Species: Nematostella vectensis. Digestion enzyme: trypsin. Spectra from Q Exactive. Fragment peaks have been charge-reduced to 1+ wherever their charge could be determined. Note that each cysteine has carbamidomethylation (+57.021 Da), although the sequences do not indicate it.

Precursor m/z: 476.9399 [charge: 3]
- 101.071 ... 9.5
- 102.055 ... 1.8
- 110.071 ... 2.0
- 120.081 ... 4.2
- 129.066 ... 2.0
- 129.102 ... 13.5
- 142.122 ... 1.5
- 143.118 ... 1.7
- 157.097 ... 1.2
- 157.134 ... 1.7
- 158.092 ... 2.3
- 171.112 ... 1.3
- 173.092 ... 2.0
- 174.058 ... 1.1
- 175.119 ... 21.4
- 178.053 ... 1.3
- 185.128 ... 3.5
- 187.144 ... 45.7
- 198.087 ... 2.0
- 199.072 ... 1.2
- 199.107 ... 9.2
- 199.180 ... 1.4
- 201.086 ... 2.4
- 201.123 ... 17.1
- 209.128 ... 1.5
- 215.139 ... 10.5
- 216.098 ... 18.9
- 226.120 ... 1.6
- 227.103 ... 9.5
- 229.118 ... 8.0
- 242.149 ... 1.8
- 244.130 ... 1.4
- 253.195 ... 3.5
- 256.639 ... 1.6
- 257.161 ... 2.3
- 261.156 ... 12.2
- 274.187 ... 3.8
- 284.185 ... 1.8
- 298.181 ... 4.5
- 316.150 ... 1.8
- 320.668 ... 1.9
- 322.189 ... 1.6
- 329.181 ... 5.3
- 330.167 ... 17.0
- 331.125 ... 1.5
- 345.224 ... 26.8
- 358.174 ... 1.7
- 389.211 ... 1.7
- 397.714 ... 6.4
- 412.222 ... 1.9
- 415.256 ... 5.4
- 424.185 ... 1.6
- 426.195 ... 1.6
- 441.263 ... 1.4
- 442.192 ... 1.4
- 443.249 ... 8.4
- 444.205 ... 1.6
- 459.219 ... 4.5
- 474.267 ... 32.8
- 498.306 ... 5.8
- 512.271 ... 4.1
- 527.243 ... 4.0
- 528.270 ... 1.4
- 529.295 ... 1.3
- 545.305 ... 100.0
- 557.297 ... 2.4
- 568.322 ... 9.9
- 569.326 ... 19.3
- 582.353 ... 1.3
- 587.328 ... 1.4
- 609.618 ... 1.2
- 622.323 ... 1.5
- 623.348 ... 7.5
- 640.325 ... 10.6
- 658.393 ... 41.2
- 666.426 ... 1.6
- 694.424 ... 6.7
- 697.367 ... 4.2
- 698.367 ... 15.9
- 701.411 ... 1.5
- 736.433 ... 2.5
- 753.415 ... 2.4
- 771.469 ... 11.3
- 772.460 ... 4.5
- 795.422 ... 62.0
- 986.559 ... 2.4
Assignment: TIDISQLLAEAVR, firm
PTMs: none; Molecular formula: C62H109N17O21; Calculated monoisotopic mass: 1427.7984 Da; Precursor mass error: -0.4 ppm; Share of listed intensity explained: 63%; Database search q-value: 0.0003; Precursor neutral mass: 1427.798 Da; Residues whose order the peaks leave open: T1-I2, S5-Q6
Identified fragments: {"y1": 175.119, "y2": 274.187, "y3": 345.224, "y4": 474.267, "y5": 545.305, "y6": 658.393, "y7": 771.469, "y9": 986.559, "b2": 215.139, "b3": 330.167, "b4": 443.249, "y1-NH3": 158.092, "y2-NH3": 257.161, "y8-H2O^2": 441.263, "b5-H2O": 512.271, "b6-H2O": 640.325, "b7-H2O": 753.415, "a2": 187.144, "a4": 415.256, "internal-AV-CO": 143.118, "internal-LA-CO": 157.134, "internal-AV": 171.112, "internal-AE-CO": 173.092, "internal-LA": 185.128, "internal-SQ-H2O": 198.087, "internal-AE": 201.086, "internal-IS": 201.123, "internal-SQ": 216.098, "internal-ID": 229.118, "internal-QL": 242.149, "internal-DIS": 316.150, "internal-ISQ": 329.181, "internal-DISQ": 444.205, "imm Q": 101.071, "imm E": 102.055}